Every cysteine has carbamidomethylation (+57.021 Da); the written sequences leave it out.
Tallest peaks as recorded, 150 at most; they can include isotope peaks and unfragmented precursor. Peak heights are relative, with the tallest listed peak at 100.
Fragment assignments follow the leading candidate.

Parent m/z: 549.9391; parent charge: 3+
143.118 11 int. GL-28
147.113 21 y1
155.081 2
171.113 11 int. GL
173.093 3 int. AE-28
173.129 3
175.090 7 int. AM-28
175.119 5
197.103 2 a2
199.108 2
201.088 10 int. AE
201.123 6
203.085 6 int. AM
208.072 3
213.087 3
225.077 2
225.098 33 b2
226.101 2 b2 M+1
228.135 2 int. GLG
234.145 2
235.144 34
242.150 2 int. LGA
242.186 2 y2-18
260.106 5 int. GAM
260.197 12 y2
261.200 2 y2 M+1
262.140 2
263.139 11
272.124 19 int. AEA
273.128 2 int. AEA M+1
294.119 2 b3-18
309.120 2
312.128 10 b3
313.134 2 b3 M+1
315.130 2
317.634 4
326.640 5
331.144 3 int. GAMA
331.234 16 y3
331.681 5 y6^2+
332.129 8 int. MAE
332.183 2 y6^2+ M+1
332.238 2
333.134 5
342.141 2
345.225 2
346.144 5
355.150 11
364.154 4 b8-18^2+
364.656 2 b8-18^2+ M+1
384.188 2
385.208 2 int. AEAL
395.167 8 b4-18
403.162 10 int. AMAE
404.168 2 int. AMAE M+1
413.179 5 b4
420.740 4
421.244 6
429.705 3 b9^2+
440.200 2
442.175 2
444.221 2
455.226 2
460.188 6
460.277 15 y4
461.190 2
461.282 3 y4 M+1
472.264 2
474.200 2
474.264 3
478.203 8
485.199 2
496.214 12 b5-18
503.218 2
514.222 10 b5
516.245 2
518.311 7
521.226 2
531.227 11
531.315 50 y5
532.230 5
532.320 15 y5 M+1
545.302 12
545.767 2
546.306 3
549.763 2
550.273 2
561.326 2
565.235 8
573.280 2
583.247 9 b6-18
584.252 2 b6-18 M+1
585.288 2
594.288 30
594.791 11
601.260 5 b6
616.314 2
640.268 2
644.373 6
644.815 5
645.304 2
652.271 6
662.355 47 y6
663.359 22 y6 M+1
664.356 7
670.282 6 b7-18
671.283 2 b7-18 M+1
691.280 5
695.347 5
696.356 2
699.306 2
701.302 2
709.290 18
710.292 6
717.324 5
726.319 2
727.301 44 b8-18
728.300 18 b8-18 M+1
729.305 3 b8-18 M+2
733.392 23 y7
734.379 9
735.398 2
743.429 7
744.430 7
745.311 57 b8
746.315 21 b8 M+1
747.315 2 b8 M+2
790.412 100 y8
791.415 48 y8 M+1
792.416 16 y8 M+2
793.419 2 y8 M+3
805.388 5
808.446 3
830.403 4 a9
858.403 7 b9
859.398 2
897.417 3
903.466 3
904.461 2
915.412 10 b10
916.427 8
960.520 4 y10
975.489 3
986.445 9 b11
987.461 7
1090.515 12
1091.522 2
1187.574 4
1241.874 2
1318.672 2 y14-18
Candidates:
#1 SHSTTSSGLGAMAEALK, probability 99%
Mods: none; Molecular formula: C67H114N20O26S; Calculated mass: 1646.7934 Da; Precursor error: +1.3 ppm; Organism: Bdellovibrio bacteriovorus; Measured neutral mass: 1646.795 Da; Stretches of unproven order: S1-H2

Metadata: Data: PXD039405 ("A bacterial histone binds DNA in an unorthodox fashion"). Experimental condition: organism: Bdellovibrio bacteriovorus; material: cells; extract: whole cell extract; method: Q Exactive, HCD, 120 min gradient. Protein cleavage by trypsin. Peptides were fragmented with HCD.